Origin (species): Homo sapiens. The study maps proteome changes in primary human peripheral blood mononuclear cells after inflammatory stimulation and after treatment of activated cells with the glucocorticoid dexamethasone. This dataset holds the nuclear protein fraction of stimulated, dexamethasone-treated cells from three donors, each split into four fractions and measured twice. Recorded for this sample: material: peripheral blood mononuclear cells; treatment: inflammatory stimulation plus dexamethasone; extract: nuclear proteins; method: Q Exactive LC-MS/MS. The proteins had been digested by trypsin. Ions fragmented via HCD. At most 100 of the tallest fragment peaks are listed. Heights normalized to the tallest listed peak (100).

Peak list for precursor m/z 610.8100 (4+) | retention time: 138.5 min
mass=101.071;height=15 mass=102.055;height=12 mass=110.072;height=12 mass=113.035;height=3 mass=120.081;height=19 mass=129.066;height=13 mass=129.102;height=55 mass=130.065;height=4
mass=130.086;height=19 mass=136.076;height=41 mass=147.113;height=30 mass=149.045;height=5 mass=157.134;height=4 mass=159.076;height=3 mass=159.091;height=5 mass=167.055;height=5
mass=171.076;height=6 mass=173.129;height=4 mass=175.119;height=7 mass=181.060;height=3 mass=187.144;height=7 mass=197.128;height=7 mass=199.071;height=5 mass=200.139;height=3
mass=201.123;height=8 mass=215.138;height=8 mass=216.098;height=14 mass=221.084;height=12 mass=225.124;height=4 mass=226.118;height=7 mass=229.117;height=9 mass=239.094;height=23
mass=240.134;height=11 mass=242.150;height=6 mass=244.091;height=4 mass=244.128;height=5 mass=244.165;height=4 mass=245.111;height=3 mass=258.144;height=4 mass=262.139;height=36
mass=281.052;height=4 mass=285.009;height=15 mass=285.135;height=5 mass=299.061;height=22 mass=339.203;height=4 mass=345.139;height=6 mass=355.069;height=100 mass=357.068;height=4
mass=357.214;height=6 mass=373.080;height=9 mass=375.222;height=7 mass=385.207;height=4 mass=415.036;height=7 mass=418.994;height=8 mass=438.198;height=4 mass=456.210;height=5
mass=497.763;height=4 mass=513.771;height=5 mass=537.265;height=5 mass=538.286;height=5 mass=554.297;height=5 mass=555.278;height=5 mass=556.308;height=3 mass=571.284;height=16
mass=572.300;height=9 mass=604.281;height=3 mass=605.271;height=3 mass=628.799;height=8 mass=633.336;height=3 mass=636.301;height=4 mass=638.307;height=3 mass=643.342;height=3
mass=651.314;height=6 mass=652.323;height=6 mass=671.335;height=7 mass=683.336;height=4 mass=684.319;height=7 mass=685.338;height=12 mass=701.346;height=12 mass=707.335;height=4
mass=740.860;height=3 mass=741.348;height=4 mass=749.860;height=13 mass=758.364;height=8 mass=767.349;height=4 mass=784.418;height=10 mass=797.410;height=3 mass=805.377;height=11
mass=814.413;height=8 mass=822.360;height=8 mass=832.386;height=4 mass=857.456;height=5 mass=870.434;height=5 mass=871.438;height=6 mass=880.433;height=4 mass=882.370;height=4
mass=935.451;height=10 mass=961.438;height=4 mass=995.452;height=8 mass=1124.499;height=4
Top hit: TNEKVELQELN(deam)DRFANYIDK
Match probability: 90%
Modifications: deamidation on N11; Molecular formula: C106H166N28O38; Monoisotopic mass: 2439.1918 Da; Intensity explained: 45%; Source protein: Vimentin (VIM, P08670); Location: 101-120; Protein's organism: Homo sapiens
Identified fragments:
101.071 imm(Q)
102.055 imm(E)
120.081 imm(F)
129.102 y1-H2O+
130.086 y1-NH3+
136.076 imm(Y)
147.113 y1+
199.071 b2-NH3+
216.098 b2+
244.128 y2-H2O+
245.111 y2-NH3+
262.139 y2+
345.139 b3+
357.214 y3-H2O+
375.222 y3+
456.210 b4-NH3+
513.771 y8++
538.286 y4+
554.297 b5-H2O+
555.278 b5-NH3+
571.284 y9++
572.300 b5+
628.799 y10++
652.323 y5+
683.336 b6-H2O+
684.319 b6-NH3+
685.338 y11++
701.346 b6+
740.860 y12-H2O++
741.348 y12-NH3++
749.860 y12++
797.410 b7-NH3+
805.377 y13-NH3++
870.434 y7+
871.438 y7+ 13C